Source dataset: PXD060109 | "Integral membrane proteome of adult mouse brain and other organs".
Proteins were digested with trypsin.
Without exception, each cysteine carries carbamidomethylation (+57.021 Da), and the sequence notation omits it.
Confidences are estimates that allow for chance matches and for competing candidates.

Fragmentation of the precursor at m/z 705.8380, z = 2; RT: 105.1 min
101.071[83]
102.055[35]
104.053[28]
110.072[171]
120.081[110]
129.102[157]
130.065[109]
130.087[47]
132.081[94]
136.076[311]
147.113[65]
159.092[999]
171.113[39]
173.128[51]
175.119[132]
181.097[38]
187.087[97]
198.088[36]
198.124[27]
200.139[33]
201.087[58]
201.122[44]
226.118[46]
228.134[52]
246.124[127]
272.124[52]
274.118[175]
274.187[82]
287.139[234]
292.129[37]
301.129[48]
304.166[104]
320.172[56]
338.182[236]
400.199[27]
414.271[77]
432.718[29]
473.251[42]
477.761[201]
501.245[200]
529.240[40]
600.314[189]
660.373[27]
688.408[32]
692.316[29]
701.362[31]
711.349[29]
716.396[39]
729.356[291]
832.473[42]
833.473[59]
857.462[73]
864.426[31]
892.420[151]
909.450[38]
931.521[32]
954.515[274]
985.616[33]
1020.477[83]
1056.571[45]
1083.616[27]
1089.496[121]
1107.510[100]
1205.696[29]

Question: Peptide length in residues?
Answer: It contains 11 residues.

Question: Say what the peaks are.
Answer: 304.166: y2 | 201.122: b2 | 338.182: b3 | 501.245: b4 | 600.314: b5 | 729.356: b6 | 892.420: b7 | 1020.477: b8 | 1107.510: b9 | 320.172: b3-H2O | 711.349: b6-H2O | 1089.496: b9-H2O | 173.128: a2 | 473.251: a4 | 701.362: a6 | 864.426: a7 | 246.124: SW-CO internal | 274.118: SW internal | 292.129: YQ internal | 301.129: HY internal | 400.199: HYV internal | 529.240: HYVE internal | 101.071: immonium Q | 102.055: immonium E | 110.072: immonium H | 136.076: immonium Y | 159.092: immonium W

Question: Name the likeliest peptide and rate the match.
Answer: SLHYVEYQSWV (confidence 99%)